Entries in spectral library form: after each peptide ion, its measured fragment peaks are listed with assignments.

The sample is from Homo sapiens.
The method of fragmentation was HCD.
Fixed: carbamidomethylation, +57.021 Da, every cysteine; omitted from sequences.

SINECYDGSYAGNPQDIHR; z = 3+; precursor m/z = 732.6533
• 1430.625; 0.055
• 1429.641; 0.088 [y13]
• 1315.597; 0.057
• 1314.621; 0.106 [y12]
• 1257.579; 0.066
• 1236.575; 0.182
• 1235.565; 0.050
• 1171.548; 0.073
• 1170.559; 0.128 [y10]
• 1076.546; 0.108
• 1074.542; 0.079
• 1039.529; 0.044
• 1007.501; 0.292 [y9]
• 989.505; 0.076
• 988.497; 0.060
• 936.463; 0.429 [y8]
• 932.485; 0.042
• 919.434; 0.045 [y8-NH3]
• 879.446; 0.120 [y7]
• 765.400; 0.894 [y6]
• 748.373; 0.063 [y6-NH3]
• 747.387; 0.049 [y6-H2O]
• 723.351; 0.150
• 715.381; 0.052
• 714.390; 0.044
• 686.315; 0.053
• 674.389; 0.057
• 668.346; 0.097 [y5]
• 561.307; 0.087
• 560.303; 0.070
• 540.288; 0.169 [y4]
• 489.265; 0.082
• 444.209; 0.055 [b4]
• 439.127; 0.061 [int CYD]
• 425.261; 0.226 [y3]
• 404.123; 0.155 [int NEC]
• 383.204; 0.221 [y6++]
• 375.224; 0.047
• 371.138; 0.049
• 341.146; 0.061 [int PQD]
• 326.171; 0.073
• 315.166; 0.119 [b3]
• 313.115; 0.053
• 312.178; 0.160 [y2]
• 296.106; 0.104
• 262.139; 0.085
• 244.092; 0.140 [int NE]
• 228.134; 0.133
• 226.119; 0.045 [int PQ]
• 226.083; 0.076 [int NE-H2O]
• 216.098; 0.120 [int NE-CO]
• 211.108; 0.054
• 210.124; 0.077
• 201.123; 0.210 [b2]
• 200.139; 0.315
• 182.129; 0.084
• 175.119; 0.214 [y1]
• 173.128; 1.000 [a2]
• 157.061; 0.052
• 147.113; 0.124
• 136.076; 0.388 [imm Y]
• 133.043; 0.193 [imm C(cam)]
• 129.102; 0.100
• 129.066; 0.067 [int AG]
Confidence: confident, 99%

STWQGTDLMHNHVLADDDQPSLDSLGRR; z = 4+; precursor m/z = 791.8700
• 2991.609; 0.065
• 1285.668; 0.415
• 1188.594; 0.066
• 1161.019; 0.077
• 1073.533; 0.086
• 1037.973; 0.067
• 1004.490; 0.181 [y18++]
• 992.811; 0.095 [y26+++]
• 947.449; 0.056
• 932.432; 0.057
• 931.111; 0.247 [y25+++ isotope]
• 930.779; 0.088 [y25+++]
• 925.106; 0.689
• 924.776; 0.056
• 919.766; 0.062
• 888.091; 1.000 [y24+++]
• 883.081; 0.084
• 882.422; 0.088
• 870.096; 0.150
• 869.732; 0.074
• 869.080; 0.058 [y23+++]
• 844.446; 0.159
• 835.398; 0.063 [y22+++]
• 832.426; 0.174
• 829.911; 0.304 [y15++ isotope]
• 829.407; 0.224 [y15++]
• 797.069; 0.055 [y21+++]
• 788.118; 0.084
• 787.860; 0.081 [prec-NH3++++ isotope]
• 787.612; 0.059 [prec-NH3++++]
• 782.851; 0.078
• 772.866; 0.204 [y14++]
• 745.103; 0.203
• 741.097; 0.216
• 740.852; 0.163
• 736.835; 0.075
• 736.353; 0.182
• 734.847; 0.056
• 731.998; 0.083
• 719.357; 0.093
• 715.681; 0.070 [y19+++]
• 700.358; 0.315
• 643.336; 0.405
• 622.323; 0.087 [y11++]
• 564.810; 0.369 [y10++]
• 556.301; 0.059 [y10-NH3++]
• 535.188; 0.045
• 496.930; 0.060
• 454.974; 0.050
• 425.019; 0.044
• 422.727; 0.073
• 357.154; 0.200 [b3-H2O]
• 315.144; 0.255
• 313.024; 0.058
• 299.170; 0.171
• 298.116; 0.082
• 294.682; 0.096 [y5++]
• 276.155; 0.045
• 204.113; 0.070
• 187.086; 0.046
• 185.128; 0.151
• 175.118; 0.044 [y1]
• 161.091; 0.042 [a2]
• 159.091; 0.614 [imm W]
Confidence: confident, 99%

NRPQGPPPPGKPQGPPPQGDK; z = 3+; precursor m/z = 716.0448
• 1399.734; 0.102 [y14]
• 1302.685; 0.250 [y13]
• 1276.659; 0.084
• 1205.622; 0.084 [y12]
• 1126.612; 0.805 [b11]
• 1020.512; 1.000 [y10]
• 1015.544; 0.201
• 1002.503; 0.057 [y10-H2O]
• 1000.513; 0.145 [b20++]
• 998.518; 0.285 [b10]
• 938.993; 0.073 [y19++ isotope]
• 938.487; 0.058 [y19++]
• 923.462; 0.080 [y9]
• 914.487; 0.074 [b18++]
• 906.435; 0.116 [y9-NH3]
• 874.402; 0.056
• 856.469; 0.104
• 844.443; 0.091 [b8]
• 795.400; 0.615 [y8]
• 749.396; 0.061
• 747.390; 0.187 [b7]
• 738.379; 0.293 [y7]
• 710.370; 0.129 [prec-NH3+++]
• 700.873; 0.058 [y14++ isotope]
• 700.370; 0.057 [y14++]
• 662.363; 0.056
• 650.338; 0.168 [b6]
• 641.325; 0.196 [y6]
• 638.832; 0.097
• 615.311; 0.077
• 612.335; 0.091 [b12++]
• 574.338; 0.059 [int PPPPGK]
• 554.805; 0.066 [b11-H2O++]
• 553.285; 0.589 [b5]
• 544.274; 0.095 [y5]
• 510.760; 0.585 [y10++]
• 502.248; 0.095 [y10-NH3++]
• 496.263; 0.079 [b4]
• 477.283; 0.104 [int PPPGK]
• 422.725; 0.202 [b8++]
• 414.212; 0.081 [b8-NH3++]
• 380.229; 0.228 [int PPGK]
• 374.199; 0.561 [b7++]
• 365.686; 0.207 [b7-NH3++]
• 325.673; 0.609 [b6++]
• 319.162; 0.139 [y3]
• 317.159; 0.127 [b6-NH3++]
• 294.182; 0.091
• 283.177; 0.113 [int PGK]
• 283.141; 0.092 [int PQG]
• 277.146; 0.092 [b5++]
• 271.152; 0.198 [b2]
• 254.126; 0.116 [b2-NH3]
• 226.119; 0.247 [int PQ]
• 210.124; 0.063
• 198.124; 0.072 [int PQ-CO]
• 155.082; 0.139 [int GP]
• 147.113; 0.149 [y1]
• 138.055; 0.058
• 130.086; 0.083 [y1-NH3]
• 129.103; 0.378 [y1-H2O]
• 127.087; 0.097 [int GP-CO]
• 126.055; 0.072
• 115.087; 0.066
Confidence: confident, 99%